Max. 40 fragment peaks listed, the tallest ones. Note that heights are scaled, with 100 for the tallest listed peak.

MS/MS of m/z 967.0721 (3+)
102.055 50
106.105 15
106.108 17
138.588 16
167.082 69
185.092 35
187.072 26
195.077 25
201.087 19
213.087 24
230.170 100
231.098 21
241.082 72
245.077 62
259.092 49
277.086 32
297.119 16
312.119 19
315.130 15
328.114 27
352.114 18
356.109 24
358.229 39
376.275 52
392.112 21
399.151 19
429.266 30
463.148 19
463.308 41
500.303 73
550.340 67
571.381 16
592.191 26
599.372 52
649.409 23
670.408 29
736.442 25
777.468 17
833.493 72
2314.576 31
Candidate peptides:
1) M[Oxidation]EDAEQADEEDEEEEEAAPSVSSK[TMT6plex]	90%
Modified residues: oxidation on M1 and a TMT 6/10/11-plex tag on K24 | Monoisotopic mass: 2898.1923 Da | Precursor mass error: +0.7 ppm | Matched intensity: 44% | Bond coverage: 10 of 23 | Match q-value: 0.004 | Taxon: Drosophila melanogaster | Observed mass: 2898.194 Da | Order not fixed by the main ion series: M1-E2, Q6-A18
Assigned peaks:
376.275	y1
463.308	y2
550.340	y3
649.409	y4
736.442	y5
833.493	y6
277.086	b2
392.112	b3
463.148	b4
592.191	b5
213.087	b2-64
328.114	b3-64
399.151	b4-64
315.130	int(QAD)
102.055	imm E
230.170	whole tag

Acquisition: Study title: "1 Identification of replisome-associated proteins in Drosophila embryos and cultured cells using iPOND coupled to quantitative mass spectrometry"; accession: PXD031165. Species sampled: Drosophila melanogaster. Experimental condition: material: whole embryos; time: 3-5 h after egg laying (post-MZT); extract: iPOND streptavidin pull-down of EdU-labelled nascent chromatin; multiplexed conditions: EdU pulse and thymidine chase replicates. Proteins were cut into peptides with trypsin. Fragmentation: HCD.